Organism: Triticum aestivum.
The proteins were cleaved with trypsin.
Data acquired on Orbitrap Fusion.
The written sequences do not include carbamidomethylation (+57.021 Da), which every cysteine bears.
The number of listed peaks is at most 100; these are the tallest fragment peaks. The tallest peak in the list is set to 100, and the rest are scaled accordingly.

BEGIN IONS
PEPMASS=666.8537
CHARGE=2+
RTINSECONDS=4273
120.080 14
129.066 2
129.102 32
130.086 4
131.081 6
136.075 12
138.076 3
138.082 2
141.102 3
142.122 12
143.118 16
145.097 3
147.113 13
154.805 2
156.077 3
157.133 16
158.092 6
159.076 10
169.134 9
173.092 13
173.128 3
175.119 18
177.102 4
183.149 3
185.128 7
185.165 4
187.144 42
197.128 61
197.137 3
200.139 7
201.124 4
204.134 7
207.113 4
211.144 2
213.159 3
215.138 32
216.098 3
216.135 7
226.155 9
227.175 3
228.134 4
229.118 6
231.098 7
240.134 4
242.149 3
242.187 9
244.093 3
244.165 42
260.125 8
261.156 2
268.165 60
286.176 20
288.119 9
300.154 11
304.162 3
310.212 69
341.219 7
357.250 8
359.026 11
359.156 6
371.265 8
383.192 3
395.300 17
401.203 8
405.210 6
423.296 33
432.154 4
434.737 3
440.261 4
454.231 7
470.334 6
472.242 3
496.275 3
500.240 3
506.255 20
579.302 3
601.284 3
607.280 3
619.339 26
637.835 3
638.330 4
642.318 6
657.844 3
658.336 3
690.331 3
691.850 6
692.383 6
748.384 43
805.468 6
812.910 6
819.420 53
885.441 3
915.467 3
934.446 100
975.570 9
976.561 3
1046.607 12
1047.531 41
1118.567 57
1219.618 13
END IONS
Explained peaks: y1 +R 175.12, y2 +E 304.16, y3 +T 405.21, y4 +T 506.26, y5 +L 619.34, y6 +E 748.38, y7 +A 819.42, y8 +D 934.45, y9 +L 1047.53, y10 +A 1118.57, y11 +T 1219.62, b2 +IT 215.14, b3 +A 286.18, y1-NH3 158.09, b2-H2O 197.13, b3-H2O 268.17, b5-H2O 496.28, a2 187.14, parent-H2O^2 657.84, parent-NH3^2 658.34, TA-CO internal 145.10, AL-CO internal 157.13, TA internal 173.09, AL internal 185.13, LD-CO internal 201.12, LD internal 229.12, TE internal 231.10, ALD internal 300.15, TALD internal 401.20
Best candidate: ITALDAELTTER
Reliability: 0.99
Mass error: -0.3 ppm
Bonds covered: 11 of 11
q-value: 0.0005
Measured neutral mass: 1331.693 Da
Residues whose order the peaks leave open: none